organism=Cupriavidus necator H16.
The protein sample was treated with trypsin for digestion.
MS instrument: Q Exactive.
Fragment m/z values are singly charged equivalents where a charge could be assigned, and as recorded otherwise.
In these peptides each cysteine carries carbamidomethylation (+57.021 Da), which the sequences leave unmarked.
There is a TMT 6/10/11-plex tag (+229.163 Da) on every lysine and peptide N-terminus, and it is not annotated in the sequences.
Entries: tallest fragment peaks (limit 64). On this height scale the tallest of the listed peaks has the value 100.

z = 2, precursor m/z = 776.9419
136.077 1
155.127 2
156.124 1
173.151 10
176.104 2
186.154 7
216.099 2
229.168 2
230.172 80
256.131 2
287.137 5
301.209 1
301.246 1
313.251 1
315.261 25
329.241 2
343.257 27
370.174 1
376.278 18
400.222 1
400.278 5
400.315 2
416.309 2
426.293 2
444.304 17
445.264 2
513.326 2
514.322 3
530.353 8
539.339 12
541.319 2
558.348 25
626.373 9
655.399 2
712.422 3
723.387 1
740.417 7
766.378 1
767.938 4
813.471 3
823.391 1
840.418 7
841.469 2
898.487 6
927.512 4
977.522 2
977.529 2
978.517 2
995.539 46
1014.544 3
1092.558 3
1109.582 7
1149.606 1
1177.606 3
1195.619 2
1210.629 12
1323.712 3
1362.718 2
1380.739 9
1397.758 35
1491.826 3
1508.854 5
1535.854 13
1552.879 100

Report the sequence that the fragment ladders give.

Precursor at m/z 776.9419 and 2+, hence neutral mass 1551.869 Da.

Stepping through the y ions from the C-terminus, beginning from water plus a proton (19.018):
y1 376.278: +357.260 = K(+229.16)
y2 539.339: +163.061 = Y
y3 626.373: +87.034 = S
y4 740.417: +114.044 = N
y5 841.469: +101.052 = T
y6 898.487: +57.018 = G
y7 995.539: +97.052 = P
y8 1109.582: +114.043 = N
y9 1210.629: +101.047 = T
How far from the last y ion to MH+? 342.25 = L/I with the terminal +229.16

Beginning at a proton (1.007), read the b ions from the N-terminus:
b1 343.257: +342.250 = L/I with the terminal +229.16
b2 444.304: +101.047 = T
b3 558.348: +114.044 = N
b4 655.399: +97.051 = P
b5 712.422: +57.023 = G
b6 813.471: +101.049 = T
b7 927.512: +114.041 = N
b8 1014.544: +87.032 = S
b9 1177.606: +163.062 = Y
(MH+ - H2O) less the final b ion: 357.26 = K(+229.16)

ITNPGTNSYK, calculated mass 1551.866 Da, is the peptide that was matched. The ladders do not distinguish L from I.

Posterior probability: 99%
Ions assigned:
m/z 376.28: y1
m/z 539.34: y2
m/z 626.37: y3
m/z 740.42: y4
m/z 841.47: y5
m/z 898.49: y6
m/z 995.54: y7
m/z 1109.58: y8
m/z 1210.63: y9
m/z 343.26: b1
m/z 444.30: b2
m/z 558.35: b3
m/z 655.40: b4
m/z 712.42: b5
m/z 813.47: b6
m/z 927.51: b7
m/z 1014.54: b8
m/z 1177.61: b9
m/z 723.39: y4-NH3
m/z 977.52: y7-H2O
m/z 978.52: y7-NH3
m/z 1092.56: y8-NH3
m/z 426.29: b2-H2O
m/z 541.32: b3-NH3
m/z 315.26: a1
m/z 416.31: a2
m/z 530.35: a3
m/z 767.94: parent-H2O^2+
m/z 1552.88: parent
m/z 216.10: internal TN
m/z 256.13: internal PGT
m/z 370.17: internal TNPG
m/z 136.08: imm Y
m/z 230.17: tag ion